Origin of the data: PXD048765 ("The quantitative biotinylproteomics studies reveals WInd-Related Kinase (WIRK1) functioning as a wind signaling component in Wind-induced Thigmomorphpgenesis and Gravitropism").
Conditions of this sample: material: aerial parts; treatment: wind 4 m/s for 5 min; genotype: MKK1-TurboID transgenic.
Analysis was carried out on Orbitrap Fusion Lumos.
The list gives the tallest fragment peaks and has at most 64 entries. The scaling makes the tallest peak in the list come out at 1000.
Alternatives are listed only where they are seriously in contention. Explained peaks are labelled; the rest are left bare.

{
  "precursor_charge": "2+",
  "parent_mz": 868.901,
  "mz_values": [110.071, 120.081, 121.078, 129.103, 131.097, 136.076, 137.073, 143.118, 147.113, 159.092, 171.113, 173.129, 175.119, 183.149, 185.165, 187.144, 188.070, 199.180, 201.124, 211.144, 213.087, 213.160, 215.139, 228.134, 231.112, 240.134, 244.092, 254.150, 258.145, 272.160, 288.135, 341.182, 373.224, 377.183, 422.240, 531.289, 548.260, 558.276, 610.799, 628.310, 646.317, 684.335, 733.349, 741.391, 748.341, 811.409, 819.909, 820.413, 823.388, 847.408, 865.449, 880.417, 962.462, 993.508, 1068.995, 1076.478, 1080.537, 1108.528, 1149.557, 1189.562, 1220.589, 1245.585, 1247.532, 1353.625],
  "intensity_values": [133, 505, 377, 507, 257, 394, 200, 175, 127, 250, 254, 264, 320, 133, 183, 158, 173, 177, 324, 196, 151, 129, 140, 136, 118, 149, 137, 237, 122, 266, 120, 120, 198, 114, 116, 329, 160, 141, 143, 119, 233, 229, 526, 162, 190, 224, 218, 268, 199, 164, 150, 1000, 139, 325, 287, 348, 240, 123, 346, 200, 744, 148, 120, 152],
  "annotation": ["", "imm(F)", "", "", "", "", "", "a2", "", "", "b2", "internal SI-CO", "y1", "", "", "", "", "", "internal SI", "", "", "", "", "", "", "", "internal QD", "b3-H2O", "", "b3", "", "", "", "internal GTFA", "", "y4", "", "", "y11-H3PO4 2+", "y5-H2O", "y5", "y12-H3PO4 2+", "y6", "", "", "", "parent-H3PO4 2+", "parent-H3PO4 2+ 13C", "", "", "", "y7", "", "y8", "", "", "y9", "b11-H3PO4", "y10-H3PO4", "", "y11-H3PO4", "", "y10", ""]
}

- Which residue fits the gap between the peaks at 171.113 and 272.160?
  The peaks are 101.047 apart, matching threonine (T) with residue mass 101.048.

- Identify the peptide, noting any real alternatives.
  LGTFAS[+79.9663]SIFSDLQDR, 0.98

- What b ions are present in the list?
  b2 and b3.

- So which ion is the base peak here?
  The ion y7 gives the peak at m/z 880.417; it corresponds to the last 7 residues (FSDLQDR), charge 1+.

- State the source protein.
  Probable ADP-ribosylation factor GTPase-activating protein AGD9 (AGD9, Q9FIQ0), residues 386 to 400.